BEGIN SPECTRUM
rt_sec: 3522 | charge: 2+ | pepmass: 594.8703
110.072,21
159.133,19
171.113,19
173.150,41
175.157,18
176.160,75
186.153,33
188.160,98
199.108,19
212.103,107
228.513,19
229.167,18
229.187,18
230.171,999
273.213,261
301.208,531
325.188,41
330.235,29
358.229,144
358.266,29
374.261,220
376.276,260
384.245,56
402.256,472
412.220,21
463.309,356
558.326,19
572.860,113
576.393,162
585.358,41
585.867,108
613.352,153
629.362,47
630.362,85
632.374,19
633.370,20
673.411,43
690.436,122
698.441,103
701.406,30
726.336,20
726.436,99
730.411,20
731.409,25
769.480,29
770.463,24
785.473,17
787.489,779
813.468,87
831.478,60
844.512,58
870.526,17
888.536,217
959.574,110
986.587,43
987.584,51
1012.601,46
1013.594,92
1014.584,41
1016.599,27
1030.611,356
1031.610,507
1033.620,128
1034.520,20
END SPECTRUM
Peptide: (tmt)-ATPNLSK(tmt)
Conf.: 0.99
Mods: a TMT 6/10/11-plex tag on the N-terminus and a TMT 6/10/11-plex tag on K7 | Chemical formula: C47[13C]8H95N11[15N]2O15 | Calculated mass: 1187.7280 Da | Mass error: -1.6 ppm | Organism: Saccharomyces cerevisiae | Observed mass: 1187.726 Da | Order not fixed by the main ion series: none
Fragment annotation:
* 171.113 = TP-CO internal
* 199.108 = TP internal
* 212.103 = PN internal
* 230.171 = tag ion
* 273.213 = a1
* 301.208 = b1
* 325.188 = PNL internal
* 358.266 = y1-H2O
* 374.261 = a2
* 376.276 = y1
* 384.245 = b2-H2O
* 402.256 = b2
* 412.220 = PNLS internal
* 463.309 = y2
* 576.393 = y3
* 585.358 = a4
* 585.867 = p-H2O^2
* 613.352 = b4
* 673.411 = y4-NH3
* 690.436 = y4
* 698.441 = a5
* 726.436 = b5
* 769.480 = y5-H2O
* 770.463 = y5-NH3
* 785.473 = a6
* 787.489 = y5
* 813.468 = b6
* 870.526 = y6-H2O
* 888.536 = y6

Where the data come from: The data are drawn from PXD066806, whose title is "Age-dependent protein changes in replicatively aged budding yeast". Derived from Saccharomyces cerevisiae. Sample conditions: strain: BY4743 (diploid); material: isolated nuclei. The peptides come from proteins digested with trypsin. Analysis was carried out on Q Exactive.